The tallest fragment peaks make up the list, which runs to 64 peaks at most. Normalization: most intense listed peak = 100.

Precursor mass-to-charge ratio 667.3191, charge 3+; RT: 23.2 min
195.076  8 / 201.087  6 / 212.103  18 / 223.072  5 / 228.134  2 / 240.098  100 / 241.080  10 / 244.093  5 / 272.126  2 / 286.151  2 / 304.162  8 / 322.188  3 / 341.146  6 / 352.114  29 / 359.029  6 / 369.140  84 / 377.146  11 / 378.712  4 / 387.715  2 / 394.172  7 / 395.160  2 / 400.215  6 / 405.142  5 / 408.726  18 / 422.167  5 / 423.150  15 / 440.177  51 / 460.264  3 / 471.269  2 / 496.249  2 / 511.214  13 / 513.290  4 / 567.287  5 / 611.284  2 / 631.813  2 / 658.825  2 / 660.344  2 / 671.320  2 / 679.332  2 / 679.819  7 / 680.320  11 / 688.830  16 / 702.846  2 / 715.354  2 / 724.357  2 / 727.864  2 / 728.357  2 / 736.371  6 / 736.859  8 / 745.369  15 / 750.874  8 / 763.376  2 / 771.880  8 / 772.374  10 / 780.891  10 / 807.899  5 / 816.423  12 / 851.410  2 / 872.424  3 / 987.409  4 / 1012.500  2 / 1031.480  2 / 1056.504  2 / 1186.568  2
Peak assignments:
304.162 y2 +ER
460.264 y3 +R
408.726 y6^2+ +ARE
567.287 y9^2+ +TTD
631.813 y10^2+ +E
688.830 y11^2+ +N
745.369 y12^2+ +I
780.891 y13^2+ +A
240.098 b2 +[Gln->pyro-Glu]-QQ
369.140 b3 +E
440.177 b4 +A
511.214 b5 +A
286.151 y2-H2O
400.215 y6-NH3^2+
679.819 y11-H2O^2+
680.320 y11-NH3^2+
736.371 y12-H2O^2+
736.859 y12-NH3^2+
771.880 y13-H2O^2+
772.374 y13-NH3^2+
807.899 y14-NH3^2+
872.424 y15-NH3^2+
223.072 b2-NH3
352.114 b3-NH3
422.167 b4-H2O
423.150 b4-NH3
212.103 a2
341.146 a3
201.087 int(EA)
228.134 int(IN)
244.093 int(NE)
272.126 int(EAA)
513.290 int(ARER)
Call: [Gln->pyro-Glu]-QQEAAINETTDARERER
Reliability: 99%
Modifications: cyclisation to pyroglutamate on the N-terminus
Molecular formula: C79H130N28O33
Monoisotopic mass: 1998.9355 Da
Share of listed intensity explained: 80%
Source protein: Uncharacterized protein (LMXM_22_0730, E9AVQ7)
Protein positions: 246-262
Protein's organism: Leishmania mexicana
Stretches of unproven order: Q1-Q2, T9-D11, A12-E14, E16-R17

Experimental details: Sample source (organism): Leishmania mexicana MHOM/GT/2001/U1103. The sample: strain: MHOM/GT/2001/U1103 Cas9 T7; material: flagellar skeletons (axonemes) of promastigotes; genotype: parental (Cas9 T7); extract: detergent- and salt-insoluble flagellar skeleton fraction. Cleavage enzyme: trypsin. The instrument in this experiment was Q Exactive; ions were fragmented by HCD.